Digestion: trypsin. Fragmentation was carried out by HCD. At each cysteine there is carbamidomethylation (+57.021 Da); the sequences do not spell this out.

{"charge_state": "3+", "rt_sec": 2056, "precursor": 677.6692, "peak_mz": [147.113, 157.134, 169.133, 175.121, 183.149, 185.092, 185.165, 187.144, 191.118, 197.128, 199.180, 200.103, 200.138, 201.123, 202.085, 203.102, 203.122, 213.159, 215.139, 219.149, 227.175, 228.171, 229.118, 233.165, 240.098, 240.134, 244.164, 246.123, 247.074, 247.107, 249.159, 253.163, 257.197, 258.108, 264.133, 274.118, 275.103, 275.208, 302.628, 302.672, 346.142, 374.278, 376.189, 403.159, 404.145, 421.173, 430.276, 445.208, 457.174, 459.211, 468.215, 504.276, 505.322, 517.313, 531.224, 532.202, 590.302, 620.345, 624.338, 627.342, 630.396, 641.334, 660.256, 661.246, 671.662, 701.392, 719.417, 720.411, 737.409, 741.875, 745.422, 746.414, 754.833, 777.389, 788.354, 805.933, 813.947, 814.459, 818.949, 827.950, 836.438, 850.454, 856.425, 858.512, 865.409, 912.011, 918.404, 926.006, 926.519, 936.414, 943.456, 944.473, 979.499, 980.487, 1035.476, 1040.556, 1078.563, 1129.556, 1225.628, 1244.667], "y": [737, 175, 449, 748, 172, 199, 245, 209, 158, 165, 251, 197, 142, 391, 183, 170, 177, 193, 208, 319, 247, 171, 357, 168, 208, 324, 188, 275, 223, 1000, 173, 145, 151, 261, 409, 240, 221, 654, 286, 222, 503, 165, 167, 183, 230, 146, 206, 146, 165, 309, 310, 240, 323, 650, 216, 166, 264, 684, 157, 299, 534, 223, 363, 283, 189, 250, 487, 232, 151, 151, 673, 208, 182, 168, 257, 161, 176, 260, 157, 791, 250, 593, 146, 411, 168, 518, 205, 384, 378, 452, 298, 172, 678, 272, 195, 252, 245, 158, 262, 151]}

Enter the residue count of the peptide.
A total of 16 residues.

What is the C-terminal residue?
K, that is, lysine.

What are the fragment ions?
147.113 (y(1)), 253.163 (y(4)++), 257.197 (y(2)-H2O), 264.133 (a(2)), 274.118 (b(2)-H2O), 275.103 (b(2)-NH3), 275.208 (y(2)), 346.142 (internal MVD), 374.278 (y(3)), 376.189 (internal FVE), 403.159 (b(3)-H2O), 404.145 (b(3)-NH3), 421.173 (b(3)), 468.215 (b(7)-H2O++), 505.322 (y(4)), 531.224 (b(4)-H2O), 532.202 (b(4)-NH3), 620.345 (y(5)), 660.256 (b(5)-H2O), 661.246 (b(5)-NH3), 671.662 (precursor-H2O+++), 719.417 (y(6)), 754.833 (b(12)-H2O++), 788.354 (b(6)-H2O), 850.454 (y(7)), 936.414 (b(7)-NH3), 943.456 (y(15)-NH3++), 979.499 (y(8)), 1035.476 (b(8)-NH3), 1078.563 (y(9)), 1225.628 (y(10))

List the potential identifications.
QYEQEKFVEMVDMVKK
Match confidence: high, 99%